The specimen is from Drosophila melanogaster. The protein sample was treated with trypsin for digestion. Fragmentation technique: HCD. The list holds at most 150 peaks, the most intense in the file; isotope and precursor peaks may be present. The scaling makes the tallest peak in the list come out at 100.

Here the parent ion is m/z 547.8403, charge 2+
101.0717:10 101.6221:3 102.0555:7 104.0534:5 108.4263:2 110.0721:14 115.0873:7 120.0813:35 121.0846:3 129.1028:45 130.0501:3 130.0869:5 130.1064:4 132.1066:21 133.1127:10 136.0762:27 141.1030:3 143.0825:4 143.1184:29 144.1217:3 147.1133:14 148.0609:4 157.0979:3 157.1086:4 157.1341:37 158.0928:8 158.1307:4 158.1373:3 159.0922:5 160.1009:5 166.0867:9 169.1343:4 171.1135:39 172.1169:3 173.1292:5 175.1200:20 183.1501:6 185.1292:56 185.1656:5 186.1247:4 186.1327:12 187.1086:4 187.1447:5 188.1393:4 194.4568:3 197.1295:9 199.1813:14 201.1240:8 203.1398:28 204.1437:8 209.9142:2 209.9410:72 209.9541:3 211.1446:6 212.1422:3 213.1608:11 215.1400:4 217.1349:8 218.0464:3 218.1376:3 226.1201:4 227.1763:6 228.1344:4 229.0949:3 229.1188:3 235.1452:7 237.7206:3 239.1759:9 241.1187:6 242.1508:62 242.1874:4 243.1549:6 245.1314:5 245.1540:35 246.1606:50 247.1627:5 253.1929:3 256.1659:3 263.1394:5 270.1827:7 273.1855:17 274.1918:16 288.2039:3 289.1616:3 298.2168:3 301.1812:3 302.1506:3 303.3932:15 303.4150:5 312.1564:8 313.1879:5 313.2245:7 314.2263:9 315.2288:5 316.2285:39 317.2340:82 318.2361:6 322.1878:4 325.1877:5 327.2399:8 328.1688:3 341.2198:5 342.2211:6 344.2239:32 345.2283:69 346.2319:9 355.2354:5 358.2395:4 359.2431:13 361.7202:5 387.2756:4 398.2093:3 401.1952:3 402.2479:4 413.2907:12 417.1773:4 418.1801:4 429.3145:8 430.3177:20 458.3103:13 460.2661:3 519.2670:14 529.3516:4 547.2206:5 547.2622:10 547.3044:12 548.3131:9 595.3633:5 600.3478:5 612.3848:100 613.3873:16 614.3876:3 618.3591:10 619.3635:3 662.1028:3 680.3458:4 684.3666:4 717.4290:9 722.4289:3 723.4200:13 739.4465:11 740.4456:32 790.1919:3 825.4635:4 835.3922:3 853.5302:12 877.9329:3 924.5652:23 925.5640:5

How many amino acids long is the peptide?
10 residues in total.

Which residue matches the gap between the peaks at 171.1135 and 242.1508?
gap=71.0373; residue=alanine (A); residue mass=71.0371

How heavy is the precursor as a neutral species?
Subtract 1.00728 from the m/z and multiply the result by 2: 1093.666 Da.

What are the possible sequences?
1) AVALQPIINR (confidence 0.99)

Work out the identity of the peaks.
101.0717: imm. Q; 143.1184: a2; 144.1217: a2 M+1; 157.1086: y1-H2O; 158.0928: y1-NH3; 171.1135: b2; 172.1169: b2 M+1; 175.1200: y1; 242.1508: b3; 243.1549: b3 M+1; 289.1616: y2; 313.1879: int ALQ; 327.2399: a4; 341.2198: int IIN; 355.2354: b4; 402.2479: y3; 595.3633: y5-NH3; 612.3848: y5; 613.3873: y5 M+1; 614.3876: y5 M+2; 723.4200: y6-NH3; 740.4456: y6; 853.5302: y7; 924.5652: y8; 925.5640: y8 M+1

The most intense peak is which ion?
The ion at m/z 612.3848 is y5, corresponding to the last 5 residues (PIINR), charge 1+.